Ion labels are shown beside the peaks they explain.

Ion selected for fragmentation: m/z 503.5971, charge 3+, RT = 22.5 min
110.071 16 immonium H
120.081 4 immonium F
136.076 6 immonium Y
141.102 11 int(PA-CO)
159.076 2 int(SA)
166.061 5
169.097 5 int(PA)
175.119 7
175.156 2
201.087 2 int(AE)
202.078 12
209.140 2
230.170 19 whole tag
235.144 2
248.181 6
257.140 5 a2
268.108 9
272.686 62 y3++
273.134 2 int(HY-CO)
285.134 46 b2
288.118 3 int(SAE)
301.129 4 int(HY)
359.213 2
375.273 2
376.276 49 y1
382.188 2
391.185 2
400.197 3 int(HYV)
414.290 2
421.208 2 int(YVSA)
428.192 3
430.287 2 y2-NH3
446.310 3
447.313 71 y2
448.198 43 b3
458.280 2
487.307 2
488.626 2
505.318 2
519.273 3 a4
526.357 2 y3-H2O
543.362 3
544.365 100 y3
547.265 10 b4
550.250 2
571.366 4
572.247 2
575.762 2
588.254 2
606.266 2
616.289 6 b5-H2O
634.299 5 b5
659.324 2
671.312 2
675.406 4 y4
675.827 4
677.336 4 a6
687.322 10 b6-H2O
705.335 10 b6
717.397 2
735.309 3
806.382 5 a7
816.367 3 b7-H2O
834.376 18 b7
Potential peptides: {"FHYVSAEMPAK(+229.16)": "very high"}
Mods: a TMT 6/10/11-plex tag on K11
Monoisotopic mass: 1507.7696 Da
Precursor error: -0.1 ppm
Share of listed intensity explained: 85%
Bond coverage: 9 of 10
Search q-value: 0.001
Order not fixed by the main ion series: F1-H2

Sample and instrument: The sample under study is from Chryseobacterium sp. P567. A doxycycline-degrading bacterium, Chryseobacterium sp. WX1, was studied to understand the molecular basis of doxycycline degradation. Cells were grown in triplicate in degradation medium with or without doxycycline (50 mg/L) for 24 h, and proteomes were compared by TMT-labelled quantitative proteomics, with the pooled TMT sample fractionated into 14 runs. Recorded for this sample: strain: WX1; material: cells; time: 24 h; medium: doxycycline degradation medium. The digesting enzyme was trypsin. The peptide ions were fragmented by HCD; the mass spectrometer was Orbitrap Exploris 480.